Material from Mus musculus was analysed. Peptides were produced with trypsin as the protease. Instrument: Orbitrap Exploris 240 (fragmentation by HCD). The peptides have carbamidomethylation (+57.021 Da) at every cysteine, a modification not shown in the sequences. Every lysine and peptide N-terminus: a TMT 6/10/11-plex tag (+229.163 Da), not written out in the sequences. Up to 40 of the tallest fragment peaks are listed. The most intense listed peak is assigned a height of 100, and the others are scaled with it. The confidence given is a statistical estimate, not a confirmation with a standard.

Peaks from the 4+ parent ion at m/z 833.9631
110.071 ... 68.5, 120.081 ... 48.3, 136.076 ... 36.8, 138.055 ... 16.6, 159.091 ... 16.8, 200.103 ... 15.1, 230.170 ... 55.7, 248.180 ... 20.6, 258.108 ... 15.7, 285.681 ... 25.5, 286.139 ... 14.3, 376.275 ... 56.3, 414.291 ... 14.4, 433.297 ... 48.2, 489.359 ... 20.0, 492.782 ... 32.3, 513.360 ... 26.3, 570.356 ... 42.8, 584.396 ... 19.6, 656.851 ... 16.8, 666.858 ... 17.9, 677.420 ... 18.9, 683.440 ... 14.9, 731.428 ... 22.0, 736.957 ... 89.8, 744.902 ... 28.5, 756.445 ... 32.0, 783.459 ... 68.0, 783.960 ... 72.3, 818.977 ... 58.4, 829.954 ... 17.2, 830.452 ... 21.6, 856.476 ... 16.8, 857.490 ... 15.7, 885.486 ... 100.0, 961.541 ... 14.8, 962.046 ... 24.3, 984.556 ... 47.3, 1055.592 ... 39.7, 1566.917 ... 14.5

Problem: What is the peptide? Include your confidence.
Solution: AIVAGDEVAQEVDAVAPDCSFLKIK
Estimated confidence: 99%

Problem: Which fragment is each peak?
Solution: 120.081 (imm F), 200.103 (int(AQ)), 230.170 (tag ion), 258.108 (int(QE)), 286.139 (int(VDA)), 376.275 (y1), 414.291 (b2), 489.359 (y2), 513.360 (b3), 584.396 (b4), 677.420 (y7++), 756.445 (b6), 783.459 (y9++), 783.960 (y9++ iso1), 818.977 (y10++), 857.490 (a7), 885.486 (b7), 961.541 (y13++), 962.046 (y13++ iso1), 984.556 (b8), 1055.592 (b9)

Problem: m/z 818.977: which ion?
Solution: The signal at m/z 818.977 is annotated y10++: the last 10 residues (APDCSFLKIK), charge 2+.

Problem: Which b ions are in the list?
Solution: b2, b3, b4, b6, b7, b8 and b9.

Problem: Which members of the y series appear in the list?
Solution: y1, y2, y7, y9, y10 and y13.

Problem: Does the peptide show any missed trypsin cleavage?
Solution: 1, on the C-terminal side of K23.